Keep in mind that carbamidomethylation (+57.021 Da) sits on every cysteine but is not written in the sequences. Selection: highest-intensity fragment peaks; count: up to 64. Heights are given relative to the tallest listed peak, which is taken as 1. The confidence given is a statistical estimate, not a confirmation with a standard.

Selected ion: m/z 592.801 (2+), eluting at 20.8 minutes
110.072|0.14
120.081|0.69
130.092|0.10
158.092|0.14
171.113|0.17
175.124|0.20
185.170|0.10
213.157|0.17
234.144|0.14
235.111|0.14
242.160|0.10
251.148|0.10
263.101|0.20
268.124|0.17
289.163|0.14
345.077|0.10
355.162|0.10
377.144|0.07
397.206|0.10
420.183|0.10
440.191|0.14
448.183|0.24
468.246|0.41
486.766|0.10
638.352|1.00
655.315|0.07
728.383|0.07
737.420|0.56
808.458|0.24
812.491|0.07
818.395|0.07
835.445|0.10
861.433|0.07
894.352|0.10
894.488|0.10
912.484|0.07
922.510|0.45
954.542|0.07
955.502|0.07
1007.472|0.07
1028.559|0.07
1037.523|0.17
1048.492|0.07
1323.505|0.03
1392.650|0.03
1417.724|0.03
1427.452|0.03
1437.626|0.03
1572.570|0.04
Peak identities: 234.144 [y2 +SK], 397.206 [y3 +Y], 468.246 [y4 +A], 638.352 [y6 +GL], 737.420 [y7 +V], 808.458 [y8 +A], 922.510 [y9 +N], 1037.523 [y10 +D], 263.101 [b2 +FD], 377.144 [b3 +N], 448.183 [b4 +A], 235.111 [a2], 171.113 [int AV], 120.081 [F immonium]
Proposed peptides:
#1 FDNAVGLAYSK - 99%
PTMs: none; Calculated monoisotopic mass: 1183.5873 Da; Intensity explained: 59%; Neutral mass: 1183.587 Da

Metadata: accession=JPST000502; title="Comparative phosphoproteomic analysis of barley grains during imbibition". Sample conditions: organism: Hordeum vulgare; strain: Golden Promise; material: embryo; extract: phosphopeptide enrichment (HAMMOC, titania). Protease used: trypsin. Note that the instrument was TripleTOF 5600.